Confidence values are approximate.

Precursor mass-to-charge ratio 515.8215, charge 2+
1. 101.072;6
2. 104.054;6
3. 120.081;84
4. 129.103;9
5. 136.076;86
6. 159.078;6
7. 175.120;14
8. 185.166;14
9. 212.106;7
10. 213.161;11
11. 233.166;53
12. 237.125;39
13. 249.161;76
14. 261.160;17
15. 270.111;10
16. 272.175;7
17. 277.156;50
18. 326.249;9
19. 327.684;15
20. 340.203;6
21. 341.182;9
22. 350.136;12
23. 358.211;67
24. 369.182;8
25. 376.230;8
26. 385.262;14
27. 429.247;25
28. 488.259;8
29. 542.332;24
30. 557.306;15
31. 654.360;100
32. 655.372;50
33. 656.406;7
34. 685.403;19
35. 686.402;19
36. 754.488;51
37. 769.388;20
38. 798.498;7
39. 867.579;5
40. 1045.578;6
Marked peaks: {"261.160": "y_2", "358.211": "y_3", "429.247": "y_4", "542.332": "y_5", "754.488": "y_7", "867.579": "y_8", "277.156": "b_2", "376.230": "b_3", "129.103": "y_1-H2O", "340.203": "y_3-H2O", "341.182": "y_3-NH3", "249.161": "a_2", "185.166": "internal LV-CO", "212.106": "internal PN", "213.161": "internal LV", "326.249": "internal LVI", "136.076": "Imm-Y"}
Candidates, best first: {"YLVILAPNK": "confident, 99%"}
Monoisotopic mass: 1029.6223 Da | Mass error: +6.0 ppm | Source protein: AlgX/AlgJ SGNH hydrolase-like domain-containing protein (C3Y92_10845, A0A4V0YQW2) | Position in protein: 157-165 | Precursor neutral mass: 1029.628 Da | Order not shown by the fragments: N8-K9

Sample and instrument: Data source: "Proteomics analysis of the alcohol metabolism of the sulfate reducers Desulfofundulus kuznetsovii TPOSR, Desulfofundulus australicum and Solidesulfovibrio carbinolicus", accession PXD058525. Enzyme: trypsin. Mass spectrometer Orbitrap Exploris 480, fragmentation HCD.